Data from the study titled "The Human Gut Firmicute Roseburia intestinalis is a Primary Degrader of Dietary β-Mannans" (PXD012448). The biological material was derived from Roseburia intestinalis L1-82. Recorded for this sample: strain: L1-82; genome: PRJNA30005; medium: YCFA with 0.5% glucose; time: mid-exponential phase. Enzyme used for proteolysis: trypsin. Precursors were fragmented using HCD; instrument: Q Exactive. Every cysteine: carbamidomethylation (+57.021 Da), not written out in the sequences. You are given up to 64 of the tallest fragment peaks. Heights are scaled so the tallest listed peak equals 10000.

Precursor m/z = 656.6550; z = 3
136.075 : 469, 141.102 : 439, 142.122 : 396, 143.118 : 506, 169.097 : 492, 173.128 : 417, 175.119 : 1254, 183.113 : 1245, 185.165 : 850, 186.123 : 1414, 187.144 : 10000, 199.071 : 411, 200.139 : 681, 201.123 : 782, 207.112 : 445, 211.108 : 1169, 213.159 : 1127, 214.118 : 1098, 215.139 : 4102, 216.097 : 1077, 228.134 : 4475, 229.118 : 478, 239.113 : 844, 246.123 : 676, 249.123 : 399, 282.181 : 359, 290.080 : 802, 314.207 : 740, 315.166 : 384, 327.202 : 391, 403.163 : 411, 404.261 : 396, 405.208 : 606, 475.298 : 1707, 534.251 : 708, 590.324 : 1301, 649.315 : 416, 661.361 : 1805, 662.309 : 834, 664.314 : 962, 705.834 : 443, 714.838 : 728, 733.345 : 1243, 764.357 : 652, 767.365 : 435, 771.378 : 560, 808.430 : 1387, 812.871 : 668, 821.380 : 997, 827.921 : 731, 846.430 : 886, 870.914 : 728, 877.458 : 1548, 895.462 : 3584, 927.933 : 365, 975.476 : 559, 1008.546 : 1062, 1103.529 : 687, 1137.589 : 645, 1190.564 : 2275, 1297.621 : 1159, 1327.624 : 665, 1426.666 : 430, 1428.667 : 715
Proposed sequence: INVNTECQ[Deamidated]LSFADATRK 99%
Modified residues: deamidation on Q8; Elemental formula: C82H134N24O30S; Theoretical neutral mass: 1966.9418 Da; Precursor mass error: +0.7 ppm
Annotation:
404.261 y3
475.298 y4
590.324 y5
661.361 y6
808.430 y7
895.462 y8
1008.546 y9
1137.589 y10
1297.621 y11
649.315 y11 2+
1426.666 y12
764.357 y13 2+
821.380 y14 2+
870.914 y15 2+
927.933 y16 2+
228.134 b2
327.202 b3
877.458 y8-H2O
812.871 y14-NH3 2+
211.108 b2-NH3
200.139 a2
315.166 int(VNT)
403.163 int(CQ[Deamidated]L)